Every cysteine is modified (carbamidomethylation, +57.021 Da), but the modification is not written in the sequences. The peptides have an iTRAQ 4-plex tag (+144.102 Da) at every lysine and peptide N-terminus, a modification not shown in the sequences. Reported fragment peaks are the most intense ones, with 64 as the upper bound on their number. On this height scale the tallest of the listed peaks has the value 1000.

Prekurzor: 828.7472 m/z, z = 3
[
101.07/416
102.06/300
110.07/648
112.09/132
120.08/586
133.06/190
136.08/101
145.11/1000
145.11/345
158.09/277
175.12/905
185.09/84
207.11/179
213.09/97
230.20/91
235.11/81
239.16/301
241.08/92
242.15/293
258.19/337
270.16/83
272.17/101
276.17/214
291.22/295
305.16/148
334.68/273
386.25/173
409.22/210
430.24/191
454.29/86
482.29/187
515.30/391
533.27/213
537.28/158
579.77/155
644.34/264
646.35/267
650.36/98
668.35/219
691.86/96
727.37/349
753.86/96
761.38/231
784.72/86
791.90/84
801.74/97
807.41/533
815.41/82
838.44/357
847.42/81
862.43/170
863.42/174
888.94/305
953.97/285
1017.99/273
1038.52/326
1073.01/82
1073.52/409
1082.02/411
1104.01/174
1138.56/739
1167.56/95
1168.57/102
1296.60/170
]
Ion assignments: 175.12 y1 +R | 409.22 y3 +SF | 537.28 y4 +Q | 650.36 y5 +L | 838.44 y7 +ST | 1038.52 y9 +AE | 1167.56 y10 +E | 1296.60 y11 +E | 847.42 y14 2+ +LQR | 258.19 b1 +L | 386.25 b2 +Q | 515.30 b3 +E | 644.34 b4 +E | 1082.02 b17 2+ | 158.09 y1-NH3 | 305.16 y2-NH3 | 727.37 b5-CH4SO | 1073.01 b17-H2O 2+ | 1073.52 b17-NH3 2+ | 230.20 a1 | 807.41 p-CH4SO 3+ | 101.07 Imm-Q | 102.06 Imm-E | 112.09 Imm-R-NH3 | 120.08 Imm-F | 145.11 tag ion | 1168.57 y10 isotope
Ranked matches:
1. LQEEM(+15.99)LQREEAESTLQSFR (high, 99%)
Mods: oxidation on M5
Calculated mass: 2483.2084 Da
Precursor error: +4.6 ppm
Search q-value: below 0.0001
Order not shown by the fragments: L6-R8, A11-E12, S13-T14

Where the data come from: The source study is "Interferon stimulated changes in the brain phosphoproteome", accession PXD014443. The origin of the sample is Mus musculus. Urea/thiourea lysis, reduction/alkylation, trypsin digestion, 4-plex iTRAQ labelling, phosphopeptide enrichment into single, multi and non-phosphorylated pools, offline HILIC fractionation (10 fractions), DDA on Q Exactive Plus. The proteins underwent trypsin digestion.